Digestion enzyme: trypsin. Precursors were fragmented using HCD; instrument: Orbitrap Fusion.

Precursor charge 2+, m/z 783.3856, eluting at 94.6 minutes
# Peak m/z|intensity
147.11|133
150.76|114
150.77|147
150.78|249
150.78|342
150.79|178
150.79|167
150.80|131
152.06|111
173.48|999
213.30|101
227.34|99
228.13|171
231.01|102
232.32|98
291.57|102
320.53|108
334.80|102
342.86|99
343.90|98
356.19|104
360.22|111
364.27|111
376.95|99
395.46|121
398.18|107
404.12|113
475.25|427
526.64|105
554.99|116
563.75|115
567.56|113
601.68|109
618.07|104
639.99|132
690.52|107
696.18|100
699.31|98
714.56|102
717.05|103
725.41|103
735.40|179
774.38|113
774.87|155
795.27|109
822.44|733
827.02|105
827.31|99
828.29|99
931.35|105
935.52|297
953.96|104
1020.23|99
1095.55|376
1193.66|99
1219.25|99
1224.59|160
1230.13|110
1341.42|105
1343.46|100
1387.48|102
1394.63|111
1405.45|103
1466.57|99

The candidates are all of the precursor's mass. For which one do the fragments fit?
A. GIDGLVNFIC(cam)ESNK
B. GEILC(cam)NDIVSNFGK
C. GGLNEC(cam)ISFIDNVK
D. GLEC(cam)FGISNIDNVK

The answer is C, GGLNEC(cam)ISFIDNVK.

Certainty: very strong
Matched peaks:
ion	m/z
y1	147.11
b3	228.13
y3	360.22
internal-NEC(cam)	404.12
y4	475.25
y6	735.40
parent-H2O(2+)	774.38
parent-NH3(2+)	774.87
y7	822.44
y8	935.52
y9	1095.55
y10	1224.59